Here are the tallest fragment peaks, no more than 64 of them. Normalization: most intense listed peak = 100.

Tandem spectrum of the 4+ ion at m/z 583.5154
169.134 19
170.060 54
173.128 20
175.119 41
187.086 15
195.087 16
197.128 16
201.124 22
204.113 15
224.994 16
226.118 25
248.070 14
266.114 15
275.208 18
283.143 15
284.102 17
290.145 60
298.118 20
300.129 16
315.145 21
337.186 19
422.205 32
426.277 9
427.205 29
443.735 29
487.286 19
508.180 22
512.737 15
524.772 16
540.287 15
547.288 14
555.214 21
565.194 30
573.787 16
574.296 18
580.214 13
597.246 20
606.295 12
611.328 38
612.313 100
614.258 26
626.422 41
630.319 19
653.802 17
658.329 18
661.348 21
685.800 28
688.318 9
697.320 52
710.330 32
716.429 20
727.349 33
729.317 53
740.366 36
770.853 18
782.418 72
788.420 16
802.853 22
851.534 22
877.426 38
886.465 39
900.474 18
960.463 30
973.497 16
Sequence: WQQGNIFSC[Carbamidomethyl]SVM[Oxidation]HEALHN[Deamidated]R
Probability: 99%
Alternative assignments: nothing close
Chemical formula: C99H147N31O31S2
Mass error: +0.2 ppm
Intensity explained: 39%
Cleavages seen: 12 of 18
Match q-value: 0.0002
Peak annotations: 175.119 y1; 290.145 y2; 427.205 y3; 540.287 y4; 611.328 y5; 740.366 y6; 877.426 y7; 512.737 y8^2; 685.800 y11^2; 729.317 y12^2; 802.853 y13^2; 315.145 b2; 727.349 b6; 960.463 y8-CH4SO; 653.802 y11-CH4SO^2; 697.320 y12-CH4SO^2; 770.853 y13-CH4SO^2; 298.118 b2-NH3; 597.246 b5-NH3; 710.330 b6-NH3; 300.129 int(QGN)

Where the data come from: The sample comes from Homo sapiens. The sample: material: aortic valve leaflet; extract: 4 M guanidine hydrochloride extract (core matrisome), deglycosylated. Protease used: trypsin. Fragment spectra were generated by HCD and measured on Q Exactive HF.